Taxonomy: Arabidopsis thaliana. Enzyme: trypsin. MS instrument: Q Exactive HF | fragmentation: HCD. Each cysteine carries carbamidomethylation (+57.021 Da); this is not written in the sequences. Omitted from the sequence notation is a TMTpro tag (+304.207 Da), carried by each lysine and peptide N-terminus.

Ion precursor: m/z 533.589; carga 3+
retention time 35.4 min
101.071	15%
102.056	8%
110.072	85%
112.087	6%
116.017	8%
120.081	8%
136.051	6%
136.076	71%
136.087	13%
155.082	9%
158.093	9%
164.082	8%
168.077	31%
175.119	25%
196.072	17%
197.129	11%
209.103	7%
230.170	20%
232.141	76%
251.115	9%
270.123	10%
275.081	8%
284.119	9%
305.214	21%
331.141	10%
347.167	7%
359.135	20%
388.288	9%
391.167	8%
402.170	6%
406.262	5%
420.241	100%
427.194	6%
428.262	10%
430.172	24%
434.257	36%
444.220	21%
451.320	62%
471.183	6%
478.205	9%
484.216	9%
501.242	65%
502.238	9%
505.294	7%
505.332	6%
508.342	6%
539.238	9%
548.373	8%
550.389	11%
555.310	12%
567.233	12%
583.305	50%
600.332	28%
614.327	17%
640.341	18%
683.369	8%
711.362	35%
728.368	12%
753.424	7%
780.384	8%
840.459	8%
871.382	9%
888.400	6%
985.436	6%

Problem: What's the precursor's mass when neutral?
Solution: Evaluating 3 × (m/z − 1.00728) gives 1597.745 Da.

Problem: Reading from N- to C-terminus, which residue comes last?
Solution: That is arginine (R).

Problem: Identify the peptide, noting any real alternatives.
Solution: DYQCNLGPDGR
Estimated confidence: 0.99

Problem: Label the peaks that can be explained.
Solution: 101.071 is imm Q; 112.087 is imm R-17; 136.076 is imm Y; 155.082 is int. GP; 158.093 is y1-17; 175.119 is y1; 232.141 is y2; 275.081 is int. CN; 305.214 is tag ion; 347.167 is y3; 420.241 is b1; 427.194 is y4-17; 444.220 is y4; 484.216 is y5-17; 501.242 is y5; 555.310 is a2; 583.305 is b2; 614.327 is y6; 683.369 is a3; 711.362 is b3; 728.368 is y7; 888.400 is y8; 985.436 is b5

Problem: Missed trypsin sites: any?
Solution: Zero missed sites.